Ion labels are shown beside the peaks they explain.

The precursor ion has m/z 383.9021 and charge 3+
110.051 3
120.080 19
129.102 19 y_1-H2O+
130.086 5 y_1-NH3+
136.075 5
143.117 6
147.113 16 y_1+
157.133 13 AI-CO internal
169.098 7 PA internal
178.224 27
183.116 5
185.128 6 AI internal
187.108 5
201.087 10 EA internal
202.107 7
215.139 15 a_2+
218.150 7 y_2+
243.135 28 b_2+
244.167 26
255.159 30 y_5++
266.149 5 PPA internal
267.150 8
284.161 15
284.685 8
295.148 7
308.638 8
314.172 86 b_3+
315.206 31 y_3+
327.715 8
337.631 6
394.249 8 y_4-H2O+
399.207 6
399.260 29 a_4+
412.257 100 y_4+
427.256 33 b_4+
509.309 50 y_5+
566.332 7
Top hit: LEAIITPPPAK, secure, 99%
Modified residues: none; Elemental formula: C54H92N12O15; Mass error: +3.4 ppm; Matched intensity: 74%; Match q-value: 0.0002; Source protein: Core histone macro-H2A.1 (Macroh2a1, Q9QZQ8); Position in protein: 124-134; Organism: Mus musculus; Observed mass: 1148.684 Da

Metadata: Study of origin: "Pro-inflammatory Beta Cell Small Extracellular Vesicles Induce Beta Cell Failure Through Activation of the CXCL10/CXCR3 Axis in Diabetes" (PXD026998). Sample source (organism): Mus musculus. The study examines how small extracellular vesicles released by pancreatic beta cells exposed to pro-inflammatory cytokines affect beta-cell function and islet inflammation. Proteomics compared small EVs from cytokine-treated and untreated MIN6 mouse beta cells. Sample conditions: strain: MIN6; material: small extracellular vesicles from beta cells. Cleavage enzyme: trypsin. The instrument in this experiment was Orbitrap Fusion Lumos; ions were fragmented by HCD.